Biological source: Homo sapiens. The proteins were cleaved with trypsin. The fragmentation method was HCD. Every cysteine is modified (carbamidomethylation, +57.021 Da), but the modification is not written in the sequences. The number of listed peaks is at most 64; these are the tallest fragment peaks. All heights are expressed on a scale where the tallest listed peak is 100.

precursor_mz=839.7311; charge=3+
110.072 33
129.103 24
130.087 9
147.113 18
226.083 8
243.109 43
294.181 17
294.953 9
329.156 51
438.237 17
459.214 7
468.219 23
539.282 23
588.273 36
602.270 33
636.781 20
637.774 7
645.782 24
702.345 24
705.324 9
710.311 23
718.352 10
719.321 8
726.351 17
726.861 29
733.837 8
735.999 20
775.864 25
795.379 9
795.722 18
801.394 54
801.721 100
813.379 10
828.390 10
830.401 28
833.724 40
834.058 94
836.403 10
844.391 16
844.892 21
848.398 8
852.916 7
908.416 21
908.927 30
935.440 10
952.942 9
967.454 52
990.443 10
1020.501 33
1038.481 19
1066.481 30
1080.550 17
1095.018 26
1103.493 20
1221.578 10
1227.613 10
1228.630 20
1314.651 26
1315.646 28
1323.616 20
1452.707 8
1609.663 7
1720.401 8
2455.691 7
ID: N[Deamidated]GRPPTSHSMHSFLHQYTGSFK
P(correct): 99%
Modifications: deamidation on N1; Elemental formula: C111H161N33O33S; Explained intensity: 61%; Bond coverage: 14 of 21; Protein: Cyclin-dependent kinase 17 (CDK17, Q00537); Protein positions: 45-66; Species: Homo sapiens; Measured neutral mass: 2516.171 Da; Stretches of unproven order: N1-R3, P4-H8, G19-S20
Marked peaks: H immonium 110.07 | y1-H2O 129.10 | y1-NH3 130.09 | y1 147.11 | y2 294.18 | b3 329.16 | y4 438.24 | b9-H2O²⁺ 459.21 | b9²⁺ 468.22 | y5 539.28 | b11²⁺ 602.27 | b12-H2O²⁺ 636.78 | b12²⁺ 645.78 | y6 702.35 | b13-H2O²⁺ 710.31 | b13²⁺ 719.32 | y12²⁺ 726.35 | b14²⁺ 775.86 | y7-NH3 813.38 | y7 830.40 | p-H2O³⁺ 833.72 | p-NH3³⁺ 834.06 | b15²⁺ 844.39 | b15²⁺+i 844.89 | b8 848.40 | b16²⁺ 908.42 | b9 935.44 | y8 967.45 | a10 1038.48 | b10 1066.48 | y9 1080.55 | y19²⁺ 1095.02 | b20-H2O²⁺ 1103.49 | y10 1227.61 | y11 1314.65 | y11+i 1315.65